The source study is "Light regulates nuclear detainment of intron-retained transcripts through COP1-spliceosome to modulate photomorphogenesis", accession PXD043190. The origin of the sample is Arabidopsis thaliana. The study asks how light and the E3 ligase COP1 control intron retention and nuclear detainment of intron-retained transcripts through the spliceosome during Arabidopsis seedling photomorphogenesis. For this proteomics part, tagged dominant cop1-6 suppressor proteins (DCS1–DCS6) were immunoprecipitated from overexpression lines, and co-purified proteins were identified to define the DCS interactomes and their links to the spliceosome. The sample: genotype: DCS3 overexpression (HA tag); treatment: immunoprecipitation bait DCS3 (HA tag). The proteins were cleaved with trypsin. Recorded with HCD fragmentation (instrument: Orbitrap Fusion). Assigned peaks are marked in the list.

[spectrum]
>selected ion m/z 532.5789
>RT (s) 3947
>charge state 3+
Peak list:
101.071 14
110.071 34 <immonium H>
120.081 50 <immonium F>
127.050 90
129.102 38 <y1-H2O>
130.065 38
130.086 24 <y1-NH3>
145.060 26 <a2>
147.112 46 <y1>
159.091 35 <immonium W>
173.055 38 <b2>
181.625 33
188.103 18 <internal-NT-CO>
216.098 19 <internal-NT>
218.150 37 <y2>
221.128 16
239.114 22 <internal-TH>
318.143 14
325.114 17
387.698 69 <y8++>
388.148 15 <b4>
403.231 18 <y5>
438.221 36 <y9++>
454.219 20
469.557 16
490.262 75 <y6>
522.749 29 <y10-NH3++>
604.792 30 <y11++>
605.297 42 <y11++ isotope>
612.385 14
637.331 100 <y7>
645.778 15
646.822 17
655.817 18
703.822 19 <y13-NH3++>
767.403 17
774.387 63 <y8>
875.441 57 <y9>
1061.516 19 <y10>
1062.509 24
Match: GDNTFWTHFSGGAAK
Reliability: almost certain
Modified residues: none
Chemical formula: C72H98N20O22
Intensity explained: 73%
Backbone bonds with an ion: 10 of 14
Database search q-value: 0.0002
Residues the ladder does not order: G1-D2, N3-T4, G11-A13